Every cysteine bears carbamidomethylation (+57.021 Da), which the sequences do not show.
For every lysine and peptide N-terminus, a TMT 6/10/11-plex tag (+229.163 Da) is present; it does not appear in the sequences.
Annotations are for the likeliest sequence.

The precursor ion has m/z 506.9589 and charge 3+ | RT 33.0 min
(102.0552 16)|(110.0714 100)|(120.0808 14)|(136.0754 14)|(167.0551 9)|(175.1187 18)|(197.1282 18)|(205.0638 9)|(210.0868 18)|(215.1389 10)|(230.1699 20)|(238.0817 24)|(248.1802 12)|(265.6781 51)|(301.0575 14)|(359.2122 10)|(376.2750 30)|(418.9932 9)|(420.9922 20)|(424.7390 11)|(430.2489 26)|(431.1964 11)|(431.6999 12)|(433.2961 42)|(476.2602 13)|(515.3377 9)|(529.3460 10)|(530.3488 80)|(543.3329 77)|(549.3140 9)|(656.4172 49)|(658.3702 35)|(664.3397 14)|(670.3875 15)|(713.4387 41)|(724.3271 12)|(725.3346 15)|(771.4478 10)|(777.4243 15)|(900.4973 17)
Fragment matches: 376.2750: y_1; 433.2961: y_2; 530.3488: y_3; 265.6781: y_3²⁺; 359.2122: b_1; 430.2489: b_2; 543.3329: b_3; 656.4172: b_4; 713.4387: b_5; 515.3377: a_3; 205.0638: int(GM(ox)); 102.0552: imm. E; 230.1699: whole tag
Ranking:
* EALLGM(ox)EPGK [0.99]
PTMs: oxidation on M6 | Elemental formula: C61[13C]8H117N13[15N]2O20S | Mass error: +1.3 ppm | Intensity explained: 49% | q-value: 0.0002 | Protein match: tRNA (N6-threonylcarbamoyladenosine(37)-N6)-methyltransferase TrmO (tsaA, A0A6P1ZH42) | Organism: Oceanidesulfovibrio marinus | Precursor neutral mass: 1517.855 Da

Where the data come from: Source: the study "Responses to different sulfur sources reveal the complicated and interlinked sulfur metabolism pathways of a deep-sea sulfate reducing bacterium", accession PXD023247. Biological source: Oceanidesulfovibrio marinus. The sample: run type: fraction series; strain: CS1; material: cells. Peptides were generated by digestion with trypsin. Instrument: Q Exactive Plus (fragmentation by HCD).